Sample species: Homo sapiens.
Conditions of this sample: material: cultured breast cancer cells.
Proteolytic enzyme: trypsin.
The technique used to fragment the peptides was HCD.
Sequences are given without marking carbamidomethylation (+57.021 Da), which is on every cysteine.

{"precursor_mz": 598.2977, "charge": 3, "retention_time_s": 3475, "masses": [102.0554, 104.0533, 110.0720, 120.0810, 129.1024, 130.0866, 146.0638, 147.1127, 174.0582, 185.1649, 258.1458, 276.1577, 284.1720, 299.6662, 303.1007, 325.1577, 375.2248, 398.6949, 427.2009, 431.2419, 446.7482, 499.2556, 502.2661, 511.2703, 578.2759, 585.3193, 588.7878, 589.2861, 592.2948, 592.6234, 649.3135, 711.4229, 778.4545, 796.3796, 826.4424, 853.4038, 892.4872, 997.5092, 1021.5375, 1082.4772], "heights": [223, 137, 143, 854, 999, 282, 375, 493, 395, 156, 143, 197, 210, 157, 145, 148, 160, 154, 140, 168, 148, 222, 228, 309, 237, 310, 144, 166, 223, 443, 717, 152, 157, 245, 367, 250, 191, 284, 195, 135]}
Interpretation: KLGQNGLDNGFAM(ox)FHK
Confidence: very high
Molecular formula: C79H121N23O23S; Precursor mass error: -0.8 ppm; From protein: Peroxisomal acyl-coenzyme A oxidase 3 (ACOX3, O15254); Position in protein: 250-265
What each peak is: 104.05 is M immonium, 110.07 is H immonium, 120.08 is F immonium, 129.10 is y1-H2O, 130.09 is y1-NH3, 147.11 is y1, 284.17 is y2, 299.67 is b6^2+, 325.16 is y5^2+, 398.69 is y6^2+, 427.20 is y7^2+, 431.24 is y3, 499.26 is b10^2+, 578.28 is y4, 585.32 is y5-CH4SO, 589.29 is y10-H2O^2+, 592.29 is parent-H2O^3+, 592.62 is parent-NH3^3+, 649.31 is y5, 711.42 is b7, 796.38 is y6, 826.44 is b8, 853.40 is y7, 997.51 is b10, 1082.48 is y9